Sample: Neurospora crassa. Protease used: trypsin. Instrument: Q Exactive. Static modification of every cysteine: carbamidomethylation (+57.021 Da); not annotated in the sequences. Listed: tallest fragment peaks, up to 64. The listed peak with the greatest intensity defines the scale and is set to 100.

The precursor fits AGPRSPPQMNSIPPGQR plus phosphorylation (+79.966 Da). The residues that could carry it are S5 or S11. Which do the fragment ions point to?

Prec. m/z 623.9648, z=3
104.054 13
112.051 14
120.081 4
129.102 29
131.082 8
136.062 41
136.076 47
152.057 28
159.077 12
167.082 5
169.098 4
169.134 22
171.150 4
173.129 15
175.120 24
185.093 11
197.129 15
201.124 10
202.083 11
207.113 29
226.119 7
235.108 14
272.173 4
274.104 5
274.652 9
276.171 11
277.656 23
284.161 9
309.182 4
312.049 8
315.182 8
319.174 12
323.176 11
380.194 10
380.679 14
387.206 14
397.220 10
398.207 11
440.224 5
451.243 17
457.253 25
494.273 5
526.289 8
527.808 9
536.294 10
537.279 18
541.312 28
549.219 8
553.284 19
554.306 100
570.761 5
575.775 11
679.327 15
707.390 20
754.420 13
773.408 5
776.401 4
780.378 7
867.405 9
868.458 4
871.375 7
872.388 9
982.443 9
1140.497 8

Ion(s) b5 at 549.219, y7 at 754.420 and y8 at 868.458: match for S5, no match for S11. Result: site S5, AGPRS[Phospho]PPQMNSIPPGQR.

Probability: 99%
Ions assigned: 175.120 y1; 457.253 y4; 554.306 y5; 277.656 y5 2+; 754.420 y7; 868.458 y8; 226.119 b3; 549.219 b5; 440.224 y4-NH3; 537.279 y5-NH3; 451.243 b5-H3PO4; 274.652 b6-H3PO4 2+; 323.176 b7-H3PO4 2+; 773.408 b8-H3PO4; 387.206 b8-H3PO4 2+; 380.194 internal PPGQ; 104.054 imm(M)